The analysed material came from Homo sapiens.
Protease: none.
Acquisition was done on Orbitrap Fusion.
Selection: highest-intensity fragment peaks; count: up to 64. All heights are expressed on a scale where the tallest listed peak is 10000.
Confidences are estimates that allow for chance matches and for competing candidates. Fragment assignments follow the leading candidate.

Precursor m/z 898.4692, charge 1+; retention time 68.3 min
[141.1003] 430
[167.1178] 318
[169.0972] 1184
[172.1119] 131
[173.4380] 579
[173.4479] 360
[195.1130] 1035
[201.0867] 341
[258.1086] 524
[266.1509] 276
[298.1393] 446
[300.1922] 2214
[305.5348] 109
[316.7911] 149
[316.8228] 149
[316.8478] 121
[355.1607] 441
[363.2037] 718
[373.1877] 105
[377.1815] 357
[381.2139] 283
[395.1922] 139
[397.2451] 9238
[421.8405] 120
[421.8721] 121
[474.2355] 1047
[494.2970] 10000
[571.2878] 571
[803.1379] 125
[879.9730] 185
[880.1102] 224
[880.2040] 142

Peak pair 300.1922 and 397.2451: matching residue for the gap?
The gap comes to 97.0529. The residue that fits is proline (P), residue mass 97.0528.

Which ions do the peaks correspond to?
y3 +PAI (300.1922) | y4 +P (397.2451) | y5 +P (494.2970) | b2 +AE (201.0867) | b3 +G (258.1086) | int. PP-28 (167.1178) | int. PA (169.0972) | int. PP (195.1130) | int. PPA (266.1509) | int. PPPA (363.2037)

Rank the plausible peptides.
* AEGFPPPAI	confident, 99%

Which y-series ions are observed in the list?
y3, y4 and y5.

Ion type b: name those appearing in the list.
b2 and b3.

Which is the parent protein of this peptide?
Papilin (PAPLN, O95428), residues 1067 to 1075.

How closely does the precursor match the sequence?
With a calculated m/z of 898.4669, the error comes to +2.6 ppm.